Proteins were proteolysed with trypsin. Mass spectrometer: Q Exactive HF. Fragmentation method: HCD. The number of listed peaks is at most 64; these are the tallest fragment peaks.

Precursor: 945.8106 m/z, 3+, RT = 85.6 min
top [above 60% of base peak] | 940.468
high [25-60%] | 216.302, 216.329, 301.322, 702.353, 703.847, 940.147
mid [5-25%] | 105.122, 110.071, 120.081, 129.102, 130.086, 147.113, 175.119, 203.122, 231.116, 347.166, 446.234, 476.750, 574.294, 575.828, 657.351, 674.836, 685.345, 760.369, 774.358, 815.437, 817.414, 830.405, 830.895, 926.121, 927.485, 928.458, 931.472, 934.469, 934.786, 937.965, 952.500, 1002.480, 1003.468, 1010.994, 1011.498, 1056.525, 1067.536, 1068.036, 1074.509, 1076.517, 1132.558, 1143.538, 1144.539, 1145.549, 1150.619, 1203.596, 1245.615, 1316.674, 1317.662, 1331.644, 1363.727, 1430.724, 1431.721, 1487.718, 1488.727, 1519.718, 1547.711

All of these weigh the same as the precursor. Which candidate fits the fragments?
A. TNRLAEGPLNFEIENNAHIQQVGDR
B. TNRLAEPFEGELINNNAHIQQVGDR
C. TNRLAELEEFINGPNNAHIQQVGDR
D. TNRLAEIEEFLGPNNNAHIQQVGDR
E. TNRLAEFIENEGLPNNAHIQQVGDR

Which one? C, TNRLAELEEFINGPNNAHIQQVGDR.

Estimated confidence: almost certain, 99%
Ion assignments:
- y1 +R, 175.119
- y3 +GD, 347.166
- y4 +V, 446.234
- y5 +Q, 574.294
- y6 +Q, 702.353
- y7 +I, 815.437
- y8 +H, 952.500
- y8++, 476.750
- y12++, 674.836
- y14 +NG, 1519.718
- y14++, 760.369
- b8, 927.485
- b9 +E, 1056.525
- b10 +F, 1203.596
- b11 +I, 1316.674
- b12 +N, 1430.724
- b18++, 1010.994
- b19++ +I, 1067.536
- y12-NH3, 1331.644
- b18-NH3++, 1002.480
- immonium H, 110.071
- immonium F, 120.081
- b18++ iso1, 1011.498
- b19++ iso1, 1068.036
- b12 iso1, 1431.721